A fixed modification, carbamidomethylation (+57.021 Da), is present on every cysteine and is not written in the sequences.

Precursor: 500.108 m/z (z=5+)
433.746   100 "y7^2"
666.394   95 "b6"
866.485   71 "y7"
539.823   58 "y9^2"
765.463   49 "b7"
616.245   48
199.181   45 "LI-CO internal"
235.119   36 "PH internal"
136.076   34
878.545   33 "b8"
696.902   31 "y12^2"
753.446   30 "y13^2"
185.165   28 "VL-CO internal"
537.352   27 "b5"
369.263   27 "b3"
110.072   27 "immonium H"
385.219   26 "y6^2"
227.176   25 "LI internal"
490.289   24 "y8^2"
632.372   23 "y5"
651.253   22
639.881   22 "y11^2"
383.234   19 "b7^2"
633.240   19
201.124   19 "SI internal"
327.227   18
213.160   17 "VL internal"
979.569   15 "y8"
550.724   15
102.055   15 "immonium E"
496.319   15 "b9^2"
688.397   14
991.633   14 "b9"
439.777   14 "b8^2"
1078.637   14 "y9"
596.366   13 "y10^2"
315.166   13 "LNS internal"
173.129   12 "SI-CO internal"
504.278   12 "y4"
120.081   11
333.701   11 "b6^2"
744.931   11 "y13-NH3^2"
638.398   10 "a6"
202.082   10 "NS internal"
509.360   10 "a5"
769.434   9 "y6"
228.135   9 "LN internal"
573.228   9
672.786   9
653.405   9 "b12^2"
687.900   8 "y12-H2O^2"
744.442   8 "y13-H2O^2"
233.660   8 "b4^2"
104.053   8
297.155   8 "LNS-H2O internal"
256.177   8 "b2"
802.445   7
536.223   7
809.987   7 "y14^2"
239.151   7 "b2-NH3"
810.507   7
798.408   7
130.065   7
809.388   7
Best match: VRIPAEVLILNSIVLPHKELSR
Conf.: 99%
Next best: none close
Modified residues: none; Matched intensity: 82%; Protein: Mannose-1-phosphate guanylyltransferase regulatory subunit alpha (GMPPA, Q96IJ6); Protein positions: 391-412; Measured neutral mass: 2495.504 Da

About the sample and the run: The material is from Homo sapiens. Conditions of this sample: extract: whole proteome; method: triplex SILAC (light/medium/heavy), basic reversed-phase fractionation, Q Exactive; silac mix: light DMSO, medium lenalidomide 1 uM, heavy lenalidomide 10 uM; fraction: 11. The protease here was trypsin. Fragmentation was carried out by HCD.